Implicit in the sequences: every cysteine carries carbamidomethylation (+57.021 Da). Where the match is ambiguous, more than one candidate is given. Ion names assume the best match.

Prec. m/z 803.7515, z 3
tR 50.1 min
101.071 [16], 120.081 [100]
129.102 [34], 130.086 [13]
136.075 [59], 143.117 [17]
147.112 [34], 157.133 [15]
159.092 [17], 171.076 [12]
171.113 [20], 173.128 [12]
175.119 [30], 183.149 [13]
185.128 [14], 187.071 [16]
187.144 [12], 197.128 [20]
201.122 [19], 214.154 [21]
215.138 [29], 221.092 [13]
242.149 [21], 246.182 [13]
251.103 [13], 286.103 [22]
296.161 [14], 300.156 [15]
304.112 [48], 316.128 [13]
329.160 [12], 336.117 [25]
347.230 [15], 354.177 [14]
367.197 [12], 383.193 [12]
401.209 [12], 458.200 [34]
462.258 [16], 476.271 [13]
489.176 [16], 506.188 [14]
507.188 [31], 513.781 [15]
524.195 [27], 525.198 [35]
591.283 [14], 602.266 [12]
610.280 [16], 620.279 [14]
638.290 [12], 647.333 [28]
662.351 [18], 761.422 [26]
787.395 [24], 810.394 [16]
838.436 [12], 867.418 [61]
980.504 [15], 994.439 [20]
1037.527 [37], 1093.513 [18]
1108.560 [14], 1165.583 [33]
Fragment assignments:
m/z 147.112: y1 +K
m/z 246.182: y2 +V
m/z 462.258: y4 +SE
m/z 647.333: y6 +GQ
m/z 810.394: y7 +Y
m/z 867.418: y8 +G
m/z 980.504: y9 +L
m/z 1037.527: y10 +G
m/z 1108.560: y11 +A
m/z 1165.583: y12 +G
m/z 242.149: b2 +QI
m/z 129.102: y1-H2O
m/z 130.086: y1-NH3
m/z 296.161: b3-NH3
m/z 367.197: b4-NH3
m/z 838.436: b9-H2O
m/z 101.071: a1
m/z 214.154: a2
m/z 120.081: Imm-F
m/z 136.075: Imm-Y
First choice: QIAASVGTQLGAFGAGLGYGQSEVK
Conf.: fairly high, 90%
Mods: none
Elemental formula: C106H169N29O35
Calculated mass: 2408.2336 Da
Mass error: -0.4 ppm
Intensity explained: 41%
Bonds covered: 11 of 24
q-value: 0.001
Measured neutral mass: 2408.233 Da
Residues the ladder does not order: Q1-I2, A3-F13, G20-Q21, S22-E23

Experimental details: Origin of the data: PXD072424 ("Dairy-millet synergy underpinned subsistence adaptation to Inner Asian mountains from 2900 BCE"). The protein sample was treated with trypsin for digestion. The data come from Q Exactive HF.